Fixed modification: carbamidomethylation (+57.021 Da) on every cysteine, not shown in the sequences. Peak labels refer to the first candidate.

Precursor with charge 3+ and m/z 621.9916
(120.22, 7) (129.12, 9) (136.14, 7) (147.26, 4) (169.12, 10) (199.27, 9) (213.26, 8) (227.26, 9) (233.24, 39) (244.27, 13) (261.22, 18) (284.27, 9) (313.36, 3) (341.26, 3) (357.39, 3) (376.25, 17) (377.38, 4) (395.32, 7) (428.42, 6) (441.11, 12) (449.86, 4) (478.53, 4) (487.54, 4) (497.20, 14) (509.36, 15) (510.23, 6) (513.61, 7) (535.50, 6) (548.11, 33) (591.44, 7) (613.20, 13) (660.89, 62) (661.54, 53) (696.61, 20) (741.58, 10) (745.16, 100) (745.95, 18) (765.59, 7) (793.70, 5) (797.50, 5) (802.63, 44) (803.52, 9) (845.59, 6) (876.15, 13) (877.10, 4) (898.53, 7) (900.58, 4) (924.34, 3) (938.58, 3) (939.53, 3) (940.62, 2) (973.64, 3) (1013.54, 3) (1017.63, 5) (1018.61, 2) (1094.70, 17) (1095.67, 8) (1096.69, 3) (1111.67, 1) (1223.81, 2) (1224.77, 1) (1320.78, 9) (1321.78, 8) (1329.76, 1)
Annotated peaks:
ion	m/z
y1	147.26
y8	797.50
y9	898.53
y9(2+)	449.86
y11	1094.70
y11(2+)	548.11
y12	1223.81
y13	1320.78
y13(2+)	660.89
y14(2+)	696.61
y15(2+)	745.16
y15(3+)	497.20
y16(2+)	802.63
y16(3+)	535.50
y17(2+)	876.15
b2	261.22
b3	376.25
y1-H2O	129.12
a2	233.24
y13(3+) or y9-H2O(2+)	441.11
imm F	120.22
b3 M+1	377.38
y11 M+1	1095.67
y12 M+1	1224.77
y13 M+1	1321.78
Leading candidate: IFDPAPEPVTEGGPPGRK
Probability correct: 99%
Modified residues: none
Calculated mass: 1862.9527 Da
Precursor error: +0.2 ppm
Explained intensity: 62%
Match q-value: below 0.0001
Observed mass: 1862.953 Da
Order taken from the database: P8-V9, E11-R17

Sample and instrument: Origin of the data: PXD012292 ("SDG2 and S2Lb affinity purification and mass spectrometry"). The origin of the sample is Arabidopsis thaliana. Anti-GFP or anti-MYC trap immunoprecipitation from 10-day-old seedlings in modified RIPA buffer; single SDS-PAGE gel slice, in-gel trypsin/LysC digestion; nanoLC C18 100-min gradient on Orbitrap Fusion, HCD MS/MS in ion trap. Sample details: material: seedlings; time: 10 days old. Protease for the digest: trypsin. Instrument = Orbitrap Fusion. Fragment tolerance: 0.5 m/z.